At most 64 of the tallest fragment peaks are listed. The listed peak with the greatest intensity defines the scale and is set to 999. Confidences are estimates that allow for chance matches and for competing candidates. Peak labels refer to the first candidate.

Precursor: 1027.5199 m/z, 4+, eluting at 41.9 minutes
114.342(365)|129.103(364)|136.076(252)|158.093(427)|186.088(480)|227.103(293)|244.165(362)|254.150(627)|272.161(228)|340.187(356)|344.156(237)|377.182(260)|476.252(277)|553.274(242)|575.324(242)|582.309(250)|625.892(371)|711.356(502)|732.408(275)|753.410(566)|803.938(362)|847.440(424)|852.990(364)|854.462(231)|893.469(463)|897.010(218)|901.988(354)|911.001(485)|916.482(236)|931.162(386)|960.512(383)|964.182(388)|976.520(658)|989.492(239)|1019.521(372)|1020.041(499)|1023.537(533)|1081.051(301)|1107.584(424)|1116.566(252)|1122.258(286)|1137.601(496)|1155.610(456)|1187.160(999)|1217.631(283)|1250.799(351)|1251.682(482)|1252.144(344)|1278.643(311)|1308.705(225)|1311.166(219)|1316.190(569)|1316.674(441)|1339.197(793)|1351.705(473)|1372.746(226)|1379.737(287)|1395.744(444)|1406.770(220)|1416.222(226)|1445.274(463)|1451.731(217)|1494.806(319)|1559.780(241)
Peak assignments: y4 553.274; y14 2+ 847.440; b3 +ASL 272.161; y1-NH3 158.093; y12-NH3 1451.731; b3-H2O 254.150; b24-H2O 2+ 1311.166; a3 244.165; immonium Y 136.076
Rank 1: ASLVNNYDLTDAEAEEVLDLTHPKVTNPDYLITYNR (confidence 60%)
Measured neutral mass: 4106.050 Da

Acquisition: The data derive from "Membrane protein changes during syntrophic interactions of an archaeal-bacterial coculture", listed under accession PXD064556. Organisms in this study: Nitratidesulfovibrio vulgaris str. Hildenborough and Methanococcus maripaludis S2. Sample conditions: treatment: monoculture; material: whole cells; medium: CCMA medium, anaerobic, 37 °C; time: stationary phase. Enzyme: trypsin. MS/MS on Orbitrap Exploris 480, fragmentation by HCD.